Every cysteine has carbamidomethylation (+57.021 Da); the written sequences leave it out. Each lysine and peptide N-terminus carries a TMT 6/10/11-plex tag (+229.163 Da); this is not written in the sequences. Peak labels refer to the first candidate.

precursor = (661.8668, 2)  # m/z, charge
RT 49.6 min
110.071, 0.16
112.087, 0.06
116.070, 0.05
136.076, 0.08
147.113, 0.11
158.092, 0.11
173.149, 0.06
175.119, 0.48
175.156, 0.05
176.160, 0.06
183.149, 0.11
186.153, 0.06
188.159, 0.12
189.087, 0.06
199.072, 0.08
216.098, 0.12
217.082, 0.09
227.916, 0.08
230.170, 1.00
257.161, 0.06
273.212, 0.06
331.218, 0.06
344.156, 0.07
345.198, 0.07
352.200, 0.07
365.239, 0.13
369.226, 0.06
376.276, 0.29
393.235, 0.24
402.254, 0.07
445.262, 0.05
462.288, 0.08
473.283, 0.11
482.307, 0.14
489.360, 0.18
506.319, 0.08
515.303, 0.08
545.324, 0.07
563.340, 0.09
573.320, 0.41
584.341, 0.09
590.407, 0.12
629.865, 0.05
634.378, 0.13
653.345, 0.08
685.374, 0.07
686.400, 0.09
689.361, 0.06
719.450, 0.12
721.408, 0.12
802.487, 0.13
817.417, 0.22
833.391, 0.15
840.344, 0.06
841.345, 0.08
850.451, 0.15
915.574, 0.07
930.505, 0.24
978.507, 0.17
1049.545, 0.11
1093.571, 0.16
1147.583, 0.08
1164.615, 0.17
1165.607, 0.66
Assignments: 112.087 = immonium R-NH3 | 136.076 = immonium Y | 158.092 = y1-NH3 | 175.119 = y1 | 216.098 = internal GAS | 230.170 = whole tag | 257.161 = y2-NH3 | 365.239 = a1 | 393.235 = b1 | 473.283 = y4 | 506.319 = b2 | 545.324 = b3-H2O | 563.340 = b3 | 634.378 = b4 | 689.361 = y6 | 721.408 = b5 | 817.417 = y8 | 850.451 = b6 | 930.505 = y9 | 978.507 = b7 | 1049.545 = b8
Interpretation: YIGASEQAVR - confident
Modified residues: only the fixed ones
Formula: C55[13C]4H96N15[15N]O18
Calculated mass: 1321.7193 Da
Explained intensity: 43%
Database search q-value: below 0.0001
Measured neutral mass: 1321.719 Da
Stretches of unproven order: none

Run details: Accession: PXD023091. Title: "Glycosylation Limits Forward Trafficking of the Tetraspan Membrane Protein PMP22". The analysed material came from Homo sapiens. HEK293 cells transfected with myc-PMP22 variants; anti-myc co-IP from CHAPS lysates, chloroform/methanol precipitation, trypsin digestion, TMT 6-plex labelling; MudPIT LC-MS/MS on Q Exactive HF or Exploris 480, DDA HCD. Recorded for this sample: strain: HEK293; material: cell lysate; treatment: anti-myc co-immunoprecipitation (PMP22 bait); extract: anti-myc immunoprecipitate; method: TMT 6-plex, MudPIT LC-MS/MS. Proteolysis was carried out with trypsin. Fragmentation by HCD.